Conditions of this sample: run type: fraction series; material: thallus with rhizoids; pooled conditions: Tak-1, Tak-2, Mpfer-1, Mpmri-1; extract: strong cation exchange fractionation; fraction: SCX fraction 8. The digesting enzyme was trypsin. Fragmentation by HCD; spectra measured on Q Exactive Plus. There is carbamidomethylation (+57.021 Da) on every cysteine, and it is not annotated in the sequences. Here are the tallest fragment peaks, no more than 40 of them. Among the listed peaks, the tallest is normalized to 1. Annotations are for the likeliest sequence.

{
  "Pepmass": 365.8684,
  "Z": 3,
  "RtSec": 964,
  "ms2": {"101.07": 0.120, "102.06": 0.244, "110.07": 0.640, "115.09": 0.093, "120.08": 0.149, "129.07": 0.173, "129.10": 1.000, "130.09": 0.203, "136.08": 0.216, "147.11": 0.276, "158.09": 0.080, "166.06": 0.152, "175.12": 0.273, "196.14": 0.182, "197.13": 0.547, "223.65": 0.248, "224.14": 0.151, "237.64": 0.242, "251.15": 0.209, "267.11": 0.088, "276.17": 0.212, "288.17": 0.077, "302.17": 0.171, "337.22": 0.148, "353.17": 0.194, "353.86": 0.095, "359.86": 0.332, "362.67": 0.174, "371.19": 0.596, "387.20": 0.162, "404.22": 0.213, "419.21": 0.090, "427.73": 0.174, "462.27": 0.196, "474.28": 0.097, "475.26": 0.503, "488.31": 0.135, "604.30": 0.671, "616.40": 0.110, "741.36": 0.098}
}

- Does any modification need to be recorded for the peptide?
  No, none.

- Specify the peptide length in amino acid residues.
  9 residues.

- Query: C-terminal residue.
  R (arginine).

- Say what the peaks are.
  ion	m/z
y1	175.12
y2	276.17
y3	404.22
y4	475.26
y5	604.30
y6	741.36
y6^2	371.19
y7^2	427.73
y1-17	158.09
y3-17	387.20
y6-17^2	362.67
y7-17^2	419.21
b2-18	224.14
b3-18	337.22
b4-18	474.28
b4-18^2	237.64
b5-18^2	302.17
a1	101.07
p-18^3	359.86
int IH	251.15
int HE	267.11
immonium E	102.06
immonium H	110.07

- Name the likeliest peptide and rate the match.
  QIIHEAQTR (high, 99%)

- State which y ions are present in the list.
  y1, y2, y3, y4, y5, y6 and y7.

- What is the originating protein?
  CG-1 domain-containing protein (AXG93_3016s1380, A0A176WCI9), residues 22 to 30.